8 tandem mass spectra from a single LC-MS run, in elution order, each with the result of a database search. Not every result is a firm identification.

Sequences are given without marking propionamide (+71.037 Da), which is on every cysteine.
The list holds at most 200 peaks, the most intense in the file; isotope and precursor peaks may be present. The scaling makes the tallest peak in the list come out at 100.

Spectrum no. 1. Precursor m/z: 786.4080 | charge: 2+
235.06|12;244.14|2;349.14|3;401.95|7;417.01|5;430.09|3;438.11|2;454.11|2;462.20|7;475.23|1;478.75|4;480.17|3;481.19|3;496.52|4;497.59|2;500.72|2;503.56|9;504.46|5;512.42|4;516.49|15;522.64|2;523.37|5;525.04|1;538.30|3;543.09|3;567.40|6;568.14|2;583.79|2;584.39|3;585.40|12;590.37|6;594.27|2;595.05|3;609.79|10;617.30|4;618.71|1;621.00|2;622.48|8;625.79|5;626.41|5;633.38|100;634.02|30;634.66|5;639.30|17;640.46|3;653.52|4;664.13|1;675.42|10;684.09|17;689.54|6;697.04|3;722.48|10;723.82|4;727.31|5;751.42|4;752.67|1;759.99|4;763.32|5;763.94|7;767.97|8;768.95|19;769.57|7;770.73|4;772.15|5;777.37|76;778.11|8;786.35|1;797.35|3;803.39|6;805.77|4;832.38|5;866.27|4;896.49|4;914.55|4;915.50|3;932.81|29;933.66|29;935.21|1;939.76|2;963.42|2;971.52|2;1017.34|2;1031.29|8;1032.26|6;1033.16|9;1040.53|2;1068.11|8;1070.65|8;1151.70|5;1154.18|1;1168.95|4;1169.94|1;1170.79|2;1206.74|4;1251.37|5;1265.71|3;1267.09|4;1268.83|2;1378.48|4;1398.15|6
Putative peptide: GFTPHVEQGDTVKR as its M+1 isotope
Reliability: 99%
PTMs: none | Elemental formula: C68H107N21O22 | Calculated monoisotopic mass: 1569.7900 Da | Matched intensity: 28% | Bond coverage: 6 of 13
Annotation:
y11²⁺	633.38
b6	639.30
y12²⁺	684.09
y9²⁺	516.49
y6	675.42
y9	1031.29
b7	767.97
y9 13C	1032.26
y7	803.39
b12-NH3	1251.37
b13-H2O	1378.48
b8	896.49
b6 13C	640.46

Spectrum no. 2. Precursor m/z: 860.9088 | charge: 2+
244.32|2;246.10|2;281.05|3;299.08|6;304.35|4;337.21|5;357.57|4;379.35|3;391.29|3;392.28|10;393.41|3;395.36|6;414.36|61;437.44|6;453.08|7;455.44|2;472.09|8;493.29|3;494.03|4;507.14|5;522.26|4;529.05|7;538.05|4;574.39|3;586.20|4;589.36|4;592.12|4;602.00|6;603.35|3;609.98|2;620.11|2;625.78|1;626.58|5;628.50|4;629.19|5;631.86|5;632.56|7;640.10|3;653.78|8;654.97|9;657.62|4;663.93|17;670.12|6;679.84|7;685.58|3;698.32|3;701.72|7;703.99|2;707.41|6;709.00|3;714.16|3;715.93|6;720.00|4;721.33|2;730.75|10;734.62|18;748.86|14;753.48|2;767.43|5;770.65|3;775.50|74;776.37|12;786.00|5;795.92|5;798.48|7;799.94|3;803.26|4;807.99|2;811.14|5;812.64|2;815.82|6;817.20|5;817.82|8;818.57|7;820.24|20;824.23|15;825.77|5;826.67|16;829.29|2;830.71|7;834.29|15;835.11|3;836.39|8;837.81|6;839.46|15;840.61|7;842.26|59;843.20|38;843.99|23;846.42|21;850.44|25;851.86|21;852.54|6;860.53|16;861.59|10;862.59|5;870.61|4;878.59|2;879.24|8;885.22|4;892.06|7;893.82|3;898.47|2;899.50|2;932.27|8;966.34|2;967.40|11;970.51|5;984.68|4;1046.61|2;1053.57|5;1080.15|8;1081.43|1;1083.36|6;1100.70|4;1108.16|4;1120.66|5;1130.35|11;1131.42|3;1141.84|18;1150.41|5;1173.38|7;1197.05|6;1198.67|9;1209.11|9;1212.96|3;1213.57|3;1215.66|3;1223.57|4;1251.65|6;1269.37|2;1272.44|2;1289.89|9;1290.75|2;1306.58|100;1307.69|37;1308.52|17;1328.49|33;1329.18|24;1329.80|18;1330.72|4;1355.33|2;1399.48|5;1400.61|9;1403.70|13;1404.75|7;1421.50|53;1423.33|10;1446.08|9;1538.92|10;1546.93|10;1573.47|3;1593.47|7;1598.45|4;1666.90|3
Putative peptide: VAKDPENMTNLDACK as its M+1 isotope
Reliability: 99%
PTMs: only the fixed ones | Elemental formula: C70H118N20O26S2 | Calculated monoisotopic mass: 1718.7968 Da | Matched intensity: 29% | Bond coverage: 5 of 14
Annotation:
y11	1306.58
y13²⁺	775.50
b4	414.36
y12	1421.50
y11 13C	1307.69
b12	1328.49
y12-H2O	1403.70
y3	392.28
y11²⁺	653.78
y12-H2O 13C	1404.75
b3	299.08
y4	507.14
b5-H2O	493.29
y3 13C	393.41
y5-NH3	603.35
b11	1213.57

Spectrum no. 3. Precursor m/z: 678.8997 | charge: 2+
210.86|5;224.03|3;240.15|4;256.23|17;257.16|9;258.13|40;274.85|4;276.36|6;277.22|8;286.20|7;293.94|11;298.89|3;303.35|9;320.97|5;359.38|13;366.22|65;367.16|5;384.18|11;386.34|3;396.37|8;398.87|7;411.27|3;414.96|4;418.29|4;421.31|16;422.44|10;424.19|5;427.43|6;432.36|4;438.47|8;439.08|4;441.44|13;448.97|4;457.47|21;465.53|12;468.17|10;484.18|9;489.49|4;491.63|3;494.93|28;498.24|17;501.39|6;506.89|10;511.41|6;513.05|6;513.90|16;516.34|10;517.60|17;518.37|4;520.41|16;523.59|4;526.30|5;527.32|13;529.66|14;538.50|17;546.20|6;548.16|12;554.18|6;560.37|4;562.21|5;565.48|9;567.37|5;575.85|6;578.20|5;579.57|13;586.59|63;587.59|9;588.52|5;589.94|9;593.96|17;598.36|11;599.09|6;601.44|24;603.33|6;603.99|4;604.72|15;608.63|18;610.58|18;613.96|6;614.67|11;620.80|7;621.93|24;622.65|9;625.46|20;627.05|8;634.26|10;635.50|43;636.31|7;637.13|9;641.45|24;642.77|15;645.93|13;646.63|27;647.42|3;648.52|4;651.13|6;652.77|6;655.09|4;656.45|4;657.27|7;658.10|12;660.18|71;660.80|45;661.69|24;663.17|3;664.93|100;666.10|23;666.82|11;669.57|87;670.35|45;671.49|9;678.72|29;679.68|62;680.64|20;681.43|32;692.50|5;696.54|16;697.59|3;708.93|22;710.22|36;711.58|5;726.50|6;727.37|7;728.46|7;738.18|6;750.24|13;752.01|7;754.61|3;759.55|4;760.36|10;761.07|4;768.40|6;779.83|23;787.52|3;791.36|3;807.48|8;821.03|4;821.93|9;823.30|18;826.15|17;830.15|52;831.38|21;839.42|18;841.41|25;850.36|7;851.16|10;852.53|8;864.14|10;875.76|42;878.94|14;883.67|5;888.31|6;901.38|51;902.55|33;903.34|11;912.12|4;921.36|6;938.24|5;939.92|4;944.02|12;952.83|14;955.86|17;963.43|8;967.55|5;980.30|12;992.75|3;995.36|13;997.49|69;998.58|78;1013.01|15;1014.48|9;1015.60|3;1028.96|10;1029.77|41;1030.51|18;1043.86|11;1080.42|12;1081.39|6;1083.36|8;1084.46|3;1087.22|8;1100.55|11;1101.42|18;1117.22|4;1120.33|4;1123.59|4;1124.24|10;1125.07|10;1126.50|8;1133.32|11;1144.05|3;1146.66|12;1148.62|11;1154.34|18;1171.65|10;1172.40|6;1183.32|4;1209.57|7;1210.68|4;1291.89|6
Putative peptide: LAAAQAALEIKEK as its M+1 isotope
Reliability: 99%
PTMs: none | Elemental formula: C60H106N16O19 | Calculated monoisotopic mass: 1354.7820 Da | Matched intensity: 17% | Bond coverage: 10 of 12
Annotation:
prec-H2O²⁺	669.57
y11²⁺	586.59
y7	830.15
y8	901.38
y9	1029.77
b8	710.22
y8 13C	902.55
y12²⁺	621.93
b9	839.42
b3	256.23
b11	1080.42
y10	1100.55
y11	1171.65
b12	1209.57
b11 13C	1081.39
b6	526.30
b12 13C	1210.68

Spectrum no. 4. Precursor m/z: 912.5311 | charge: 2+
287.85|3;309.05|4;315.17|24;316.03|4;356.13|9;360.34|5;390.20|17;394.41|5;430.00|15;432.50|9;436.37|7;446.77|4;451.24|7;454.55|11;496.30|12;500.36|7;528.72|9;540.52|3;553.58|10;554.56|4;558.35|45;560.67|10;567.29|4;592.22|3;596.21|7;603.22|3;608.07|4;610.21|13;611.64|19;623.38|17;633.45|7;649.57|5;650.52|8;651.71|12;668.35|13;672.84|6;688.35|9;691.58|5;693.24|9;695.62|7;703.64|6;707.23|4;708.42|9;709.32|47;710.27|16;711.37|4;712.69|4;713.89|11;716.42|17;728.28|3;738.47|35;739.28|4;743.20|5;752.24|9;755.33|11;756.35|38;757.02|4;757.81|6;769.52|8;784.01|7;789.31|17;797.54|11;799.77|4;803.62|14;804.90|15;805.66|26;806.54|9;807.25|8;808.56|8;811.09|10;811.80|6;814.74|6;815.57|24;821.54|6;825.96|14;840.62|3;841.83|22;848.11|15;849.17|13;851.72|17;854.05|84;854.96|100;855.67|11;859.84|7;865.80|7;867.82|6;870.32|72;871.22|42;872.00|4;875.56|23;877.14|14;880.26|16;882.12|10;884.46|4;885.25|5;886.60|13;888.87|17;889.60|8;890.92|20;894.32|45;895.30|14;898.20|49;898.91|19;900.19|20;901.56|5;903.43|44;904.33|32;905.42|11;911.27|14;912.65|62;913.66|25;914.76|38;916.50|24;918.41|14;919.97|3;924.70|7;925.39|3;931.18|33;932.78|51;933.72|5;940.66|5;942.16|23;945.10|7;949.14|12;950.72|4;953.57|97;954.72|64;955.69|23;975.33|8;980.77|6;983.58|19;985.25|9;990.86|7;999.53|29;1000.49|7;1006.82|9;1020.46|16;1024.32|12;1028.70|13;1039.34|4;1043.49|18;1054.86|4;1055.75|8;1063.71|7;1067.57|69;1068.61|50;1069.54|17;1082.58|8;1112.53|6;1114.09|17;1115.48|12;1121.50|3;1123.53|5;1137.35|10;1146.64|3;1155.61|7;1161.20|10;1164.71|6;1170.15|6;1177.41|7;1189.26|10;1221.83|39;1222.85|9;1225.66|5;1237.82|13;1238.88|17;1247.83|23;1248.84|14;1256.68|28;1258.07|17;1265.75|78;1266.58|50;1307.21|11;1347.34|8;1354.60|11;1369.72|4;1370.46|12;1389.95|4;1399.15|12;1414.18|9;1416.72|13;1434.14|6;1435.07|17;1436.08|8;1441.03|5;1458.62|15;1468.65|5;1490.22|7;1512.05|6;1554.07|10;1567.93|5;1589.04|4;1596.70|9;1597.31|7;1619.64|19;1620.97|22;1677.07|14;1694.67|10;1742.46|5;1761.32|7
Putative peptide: ARLILTTAINPTPAGEGK as its M+1 isotope
Reliability: 99%
PTMs: none | Elemental formula: C80H139N23O25 | Calculated monoisotopic mass: 1822.0312 Da | Matched intensity: 26% | Bond coverage: 11 of 17
Annotation:
b9	953.57
b12	1265.75
y9	870.32
b10	1067.57
b9 13C	954.72
b10 13C	1068.61
b12 13C	1266.58
y6	558.35
y9 13C	871.22
y8	756.35
y13	1256.68
y3-H2O	315.17
y10	983.58
y4	390.20
b17	1677.07
b6	668.35
b14-NH3	1416.72
b7	769.52
b6-H2O	650.52
b4-H2O	436.37
y12	1155.61
b11	1164.71
b5	567.29
y14	1369.72
b11-H2O	1146.64
b8	840.62

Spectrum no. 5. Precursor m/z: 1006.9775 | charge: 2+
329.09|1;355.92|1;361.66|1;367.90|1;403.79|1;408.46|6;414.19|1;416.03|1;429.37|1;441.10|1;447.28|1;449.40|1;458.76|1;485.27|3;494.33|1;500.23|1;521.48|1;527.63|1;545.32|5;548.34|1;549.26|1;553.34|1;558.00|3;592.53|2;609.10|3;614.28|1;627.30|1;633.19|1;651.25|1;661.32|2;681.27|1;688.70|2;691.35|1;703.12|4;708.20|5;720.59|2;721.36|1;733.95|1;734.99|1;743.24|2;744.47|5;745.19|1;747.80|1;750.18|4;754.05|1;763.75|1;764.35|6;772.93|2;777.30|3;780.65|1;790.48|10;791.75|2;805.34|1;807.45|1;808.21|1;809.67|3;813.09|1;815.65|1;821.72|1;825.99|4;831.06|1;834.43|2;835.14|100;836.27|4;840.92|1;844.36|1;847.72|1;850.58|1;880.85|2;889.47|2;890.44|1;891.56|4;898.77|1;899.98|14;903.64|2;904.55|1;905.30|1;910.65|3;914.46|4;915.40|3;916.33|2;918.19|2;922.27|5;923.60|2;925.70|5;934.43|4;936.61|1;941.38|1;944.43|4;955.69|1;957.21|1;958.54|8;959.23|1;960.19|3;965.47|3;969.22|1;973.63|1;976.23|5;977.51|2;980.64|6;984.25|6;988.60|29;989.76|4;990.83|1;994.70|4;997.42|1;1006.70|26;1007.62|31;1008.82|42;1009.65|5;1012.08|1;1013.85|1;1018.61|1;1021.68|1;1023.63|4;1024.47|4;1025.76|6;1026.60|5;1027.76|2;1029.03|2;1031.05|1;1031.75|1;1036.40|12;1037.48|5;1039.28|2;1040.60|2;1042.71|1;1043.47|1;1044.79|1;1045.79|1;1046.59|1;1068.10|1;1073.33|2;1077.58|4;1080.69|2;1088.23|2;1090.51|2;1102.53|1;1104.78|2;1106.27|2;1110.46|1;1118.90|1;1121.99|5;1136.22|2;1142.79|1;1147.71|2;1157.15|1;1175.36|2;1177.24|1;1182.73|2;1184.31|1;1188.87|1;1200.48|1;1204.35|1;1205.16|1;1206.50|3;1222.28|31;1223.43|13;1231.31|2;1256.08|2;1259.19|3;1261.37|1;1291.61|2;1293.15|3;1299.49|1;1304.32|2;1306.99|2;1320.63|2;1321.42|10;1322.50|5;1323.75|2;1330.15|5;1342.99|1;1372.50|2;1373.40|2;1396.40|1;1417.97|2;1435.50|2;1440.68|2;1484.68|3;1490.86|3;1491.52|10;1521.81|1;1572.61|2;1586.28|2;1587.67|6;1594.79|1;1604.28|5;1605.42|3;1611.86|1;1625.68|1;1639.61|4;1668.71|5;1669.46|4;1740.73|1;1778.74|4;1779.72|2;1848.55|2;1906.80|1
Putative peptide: TLEPSYVWNSN[Deamidated]EALCSK
Reliability: 90%
PTMs: deamidation on N11 | Elemental formula: C88H133N21O31S | Calculated monoisotopic mass: 2011.9197 Da | Mass error: +10.3 ppm | Matched intensity: 20% | Bond coverage: 4 of 16
Annotation:
y14²⁺	835.14
y15²⁺	899.98
b7	790.48
b8-H2O	958.54
b14-H2O	1587.67
y10-NH3	1206.50
y13	1572.61

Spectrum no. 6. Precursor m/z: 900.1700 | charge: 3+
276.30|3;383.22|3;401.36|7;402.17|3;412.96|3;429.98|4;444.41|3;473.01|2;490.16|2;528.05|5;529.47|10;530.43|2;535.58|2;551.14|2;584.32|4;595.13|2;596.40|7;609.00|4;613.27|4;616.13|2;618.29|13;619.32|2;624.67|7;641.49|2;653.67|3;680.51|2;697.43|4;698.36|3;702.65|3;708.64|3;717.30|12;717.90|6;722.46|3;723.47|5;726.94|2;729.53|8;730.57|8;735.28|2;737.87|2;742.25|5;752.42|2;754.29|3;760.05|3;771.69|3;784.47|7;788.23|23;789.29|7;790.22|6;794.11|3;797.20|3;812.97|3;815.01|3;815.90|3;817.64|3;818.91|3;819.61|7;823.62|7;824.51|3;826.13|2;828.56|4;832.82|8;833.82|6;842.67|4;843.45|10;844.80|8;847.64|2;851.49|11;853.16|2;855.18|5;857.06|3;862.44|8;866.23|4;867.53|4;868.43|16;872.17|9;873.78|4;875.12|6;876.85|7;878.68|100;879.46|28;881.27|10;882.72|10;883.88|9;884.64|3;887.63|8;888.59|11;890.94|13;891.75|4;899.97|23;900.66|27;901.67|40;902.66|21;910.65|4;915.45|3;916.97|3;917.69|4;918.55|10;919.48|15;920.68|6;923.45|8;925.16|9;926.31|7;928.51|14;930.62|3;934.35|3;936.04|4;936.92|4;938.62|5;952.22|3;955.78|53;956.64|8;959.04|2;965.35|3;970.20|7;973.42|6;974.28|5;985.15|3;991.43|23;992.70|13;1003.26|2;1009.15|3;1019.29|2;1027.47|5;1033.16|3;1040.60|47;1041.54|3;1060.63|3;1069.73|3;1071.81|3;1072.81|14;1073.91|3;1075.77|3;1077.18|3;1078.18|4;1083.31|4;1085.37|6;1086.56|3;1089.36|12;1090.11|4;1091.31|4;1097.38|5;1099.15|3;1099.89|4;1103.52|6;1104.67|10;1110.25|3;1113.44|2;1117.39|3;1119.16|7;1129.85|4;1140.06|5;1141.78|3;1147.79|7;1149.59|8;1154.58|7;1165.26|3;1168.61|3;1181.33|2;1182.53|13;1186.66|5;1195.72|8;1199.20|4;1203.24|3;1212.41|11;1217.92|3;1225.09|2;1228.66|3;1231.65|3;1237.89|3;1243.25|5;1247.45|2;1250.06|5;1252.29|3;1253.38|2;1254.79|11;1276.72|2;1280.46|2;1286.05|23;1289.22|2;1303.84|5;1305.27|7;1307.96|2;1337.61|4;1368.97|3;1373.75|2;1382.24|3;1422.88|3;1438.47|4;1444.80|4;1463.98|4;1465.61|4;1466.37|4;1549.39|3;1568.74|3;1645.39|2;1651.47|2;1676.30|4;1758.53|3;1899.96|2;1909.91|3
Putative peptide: KFENVVAPGGAM[Oxidation]IINANLISLKPER as its M+1 isotope
Reliability: 95%
PTMs: oxidation on M12 | Elemental formula: C120H201N33O35S | Calculated monoisotopic mass: 2696.4684 Da | Matched intensity: 28% | Bond coverage: 10 of 24
Annotation:
y16²⁺	878.68
y18²⁺ or y8	955.78
y20²⁺	1040.60
y19²⁺	991.43
b7	788.23
b8-NH3	868.43
b18-H2O²⁺	919.48
b18²⁺	928.51
b5	618.29
b6	717.30
y11	1254.79
y4	529.47
b17²⁺	872.17
y6	729.53
b7 13C	789.29
y9	1069.73
y4 13C	530.43
b5 13C	619.32

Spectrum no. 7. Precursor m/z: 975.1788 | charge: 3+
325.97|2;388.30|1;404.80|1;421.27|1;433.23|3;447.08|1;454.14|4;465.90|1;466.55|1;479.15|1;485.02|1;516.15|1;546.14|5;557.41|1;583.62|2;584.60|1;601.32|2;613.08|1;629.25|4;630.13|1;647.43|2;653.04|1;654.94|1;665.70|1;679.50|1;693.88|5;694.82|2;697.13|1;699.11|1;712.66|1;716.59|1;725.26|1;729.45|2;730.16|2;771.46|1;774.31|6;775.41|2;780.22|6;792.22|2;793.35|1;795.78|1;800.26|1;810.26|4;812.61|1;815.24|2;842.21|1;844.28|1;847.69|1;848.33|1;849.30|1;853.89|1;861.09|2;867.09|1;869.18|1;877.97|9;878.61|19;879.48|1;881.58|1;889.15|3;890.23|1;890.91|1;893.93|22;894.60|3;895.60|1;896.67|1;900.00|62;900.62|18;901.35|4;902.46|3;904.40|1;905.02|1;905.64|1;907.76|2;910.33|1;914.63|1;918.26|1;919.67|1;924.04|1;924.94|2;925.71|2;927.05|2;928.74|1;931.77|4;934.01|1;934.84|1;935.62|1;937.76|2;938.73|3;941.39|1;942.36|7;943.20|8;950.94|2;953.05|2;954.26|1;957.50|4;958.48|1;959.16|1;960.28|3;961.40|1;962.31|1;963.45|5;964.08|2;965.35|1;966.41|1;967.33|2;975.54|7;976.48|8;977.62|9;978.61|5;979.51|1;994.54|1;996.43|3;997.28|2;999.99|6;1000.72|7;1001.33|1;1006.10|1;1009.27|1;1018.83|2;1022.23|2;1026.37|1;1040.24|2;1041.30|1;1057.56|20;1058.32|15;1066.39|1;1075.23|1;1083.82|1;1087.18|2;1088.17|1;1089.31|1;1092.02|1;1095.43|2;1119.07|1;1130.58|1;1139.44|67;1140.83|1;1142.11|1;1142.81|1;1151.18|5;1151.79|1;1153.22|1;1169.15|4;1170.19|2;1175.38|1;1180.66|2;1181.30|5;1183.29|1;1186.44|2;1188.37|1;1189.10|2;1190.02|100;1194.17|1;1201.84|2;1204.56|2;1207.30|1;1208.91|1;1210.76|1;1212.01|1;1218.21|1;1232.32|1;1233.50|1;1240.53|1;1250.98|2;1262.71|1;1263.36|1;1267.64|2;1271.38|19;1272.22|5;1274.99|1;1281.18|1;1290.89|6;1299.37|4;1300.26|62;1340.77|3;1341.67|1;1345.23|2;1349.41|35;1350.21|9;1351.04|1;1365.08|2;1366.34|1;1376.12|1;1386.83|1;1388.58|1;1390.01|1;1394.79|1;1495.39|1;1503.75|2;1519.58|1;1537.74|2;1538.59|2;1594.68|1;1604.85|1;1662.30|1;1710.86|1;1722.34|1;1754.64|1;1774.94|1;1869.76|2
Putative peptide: IIVGYTYDDEPVTAGQLKAN[Deamidated]GAMAALLK
Reliability: 75%
Annotation:
y23²⁺	1190.02
y22²⁺ or b22²⁺	1139.44
y26³⁺	900.00
y26²⁺	1349.41
y26-H2O³⁺	893.93
y21²⁺	1057.56
y24²⁺	1271.38
y18²⁺	877.97
y16²⁺	780.22
y8	774.31
y20²⁺	999.99
b5	546.14
y14²⁺	693.88
b7	810.26
y12²⁺	601.32
y15²⁺	729.45
b14	1537.74
b6	647.43
y8 13C	775.41
b14 13C	1538.59

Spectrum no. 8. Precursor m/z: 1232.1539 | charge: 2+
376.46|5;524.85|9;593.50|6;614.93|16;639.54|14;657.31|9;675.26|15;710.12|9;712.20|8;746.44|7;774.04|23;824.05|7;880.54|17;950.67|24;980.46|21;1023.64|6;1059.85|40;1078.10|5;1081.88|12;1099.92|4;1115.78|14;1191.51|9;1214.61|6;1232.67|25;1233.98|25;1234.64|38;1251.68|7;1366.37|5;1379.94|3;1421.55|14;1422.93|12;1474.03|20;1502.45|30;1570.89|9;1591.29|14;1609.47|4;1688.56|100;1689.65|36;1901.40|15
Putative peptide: TMLDTLVPAVETLKSAYEGGAAPK as its M+1 isotope
Reliability: 90%
PTMs: none | Elemental formula: C109H180N26O36S | Calculated monoisotopic mass: 2461.2774 Da | Matched intensity: 41% | Bond coverage: 5 of 23
Annotation:
y17	1688.56
y17 13C	1689.65
y19²⁺ or y10	950.67
b7 or y8-H2O	774.04
b6	675.26
y22²⁺	1115.78
y14	1421.55
y12	1191.51
b6-H2O	657.31
a7	746.44
b10-H2O	1023.64
b13-H2O	1366.37

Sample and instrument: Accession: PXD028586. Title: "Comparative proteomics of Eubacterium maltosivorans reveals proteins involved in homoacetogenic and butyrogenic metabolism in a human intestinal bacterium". This one is from Eubacterium maltosivorans. Cells harvested at late exponential phase; in-stage-tip preparation with DTT reduction, acrylamide alkylation, on-tip trypsin digestion on C18 membranes; nanoLC-MS/MS on an LTQ-Orbitrap XL. Sample details: material: cells; time: late exponential phase. Proteins were digested with trypsin. Fragmentation used: CID. Fragment tolerance: 0.5 m/z.